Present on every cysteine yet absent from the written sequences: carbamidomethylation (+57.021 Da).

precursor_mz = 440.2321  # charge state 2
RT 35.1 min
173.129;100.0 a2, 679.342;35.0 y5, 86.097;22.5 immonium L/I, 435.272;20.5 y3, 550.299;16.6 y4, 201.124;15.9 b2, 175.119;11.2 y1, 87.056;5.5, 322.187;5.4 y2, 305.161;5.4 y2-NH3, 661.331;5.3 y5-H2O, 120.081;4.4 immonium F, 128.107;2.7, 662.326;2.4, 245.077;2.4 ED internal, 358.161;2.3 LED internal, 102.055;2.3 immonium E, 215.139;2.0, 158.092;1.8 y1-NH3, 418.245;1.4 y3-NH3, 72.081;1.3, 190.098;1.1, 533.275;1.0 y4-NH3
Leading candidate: SLEDLFR (confident, 99%)
Mods: none
Formula: C39H62N10O13
Mass error: -0.2 ppm
Matched intensity: 94%
Bond coverage: 5 of 6
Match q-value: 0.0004
Measured neutral mass: 878.450 Da

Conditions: The sample originates from Ursus arctos arctos. Sample details: material: blood plasma (EDTA); extract: 50K MWCO filter permeate. Digestion: trypsin. Instrument = Q Exactive HF; fragmentation = HCD.